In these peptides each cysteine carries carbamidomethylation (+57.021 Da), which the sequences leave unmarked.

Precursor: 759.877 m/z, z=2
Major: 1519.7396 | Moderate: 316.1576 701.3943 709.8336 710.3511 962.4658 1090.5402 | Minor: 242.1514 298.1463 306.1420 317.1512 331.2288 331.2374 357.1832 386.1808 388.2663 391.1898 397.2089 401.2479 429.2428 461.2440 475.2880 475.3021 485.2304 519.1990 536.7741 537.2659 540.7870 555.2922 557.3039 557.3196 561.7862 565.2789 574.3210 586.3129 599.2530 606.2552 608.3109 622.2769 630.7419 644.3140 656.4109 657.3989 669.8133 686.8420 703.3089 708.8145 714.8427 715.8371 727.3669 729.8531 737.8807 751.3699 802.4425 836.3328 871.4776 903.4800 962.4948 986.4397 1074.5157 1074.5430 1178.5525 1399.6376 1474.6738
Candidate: LSDIQCTPESQLK
Estimated probability: 90%
Other contenders: -
Elemental formula: C63H107N17O24S | Calculated mass: 1517.7396 Da | Explained intensity: 31% | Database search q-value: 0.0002 | Precursor neutral mass: 1517.739 Da
Peak labels: 298.1463 [b3-H2O] | 316.1576 [b3] | 357.1832 [DIQ internal] | 388.2663 [y3] | 401.2479 [a4] | 429.2428 [b4] | 475.2880 [y4] | 536.7741 [y9-H2O(2+)] | 537.2659 [y9-NH3(2+)] | 557.3039 [b5] | 701.3943 [y6] | 751.3699 [precursor-NH3(2+)] | 802.4425 [y7] | 962.4658 [y8] | 1090.5402 [y9]

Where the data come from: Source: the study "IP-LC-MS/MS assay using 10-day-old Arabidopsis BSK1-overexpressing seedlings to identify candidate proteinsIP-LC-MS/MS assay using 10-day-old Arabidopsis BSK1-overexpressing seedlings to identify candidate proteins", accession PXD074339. The origin of the sample is Arabidopsis thaliana. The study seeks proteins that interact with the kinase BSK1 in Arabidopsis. Experimental condition: material: seedlings; time: 10 days; extract: anti-GFP immunoprecipitation. The protease used was trypsin. Spectra were recorded on timsTOF Pro using CID fragmentation.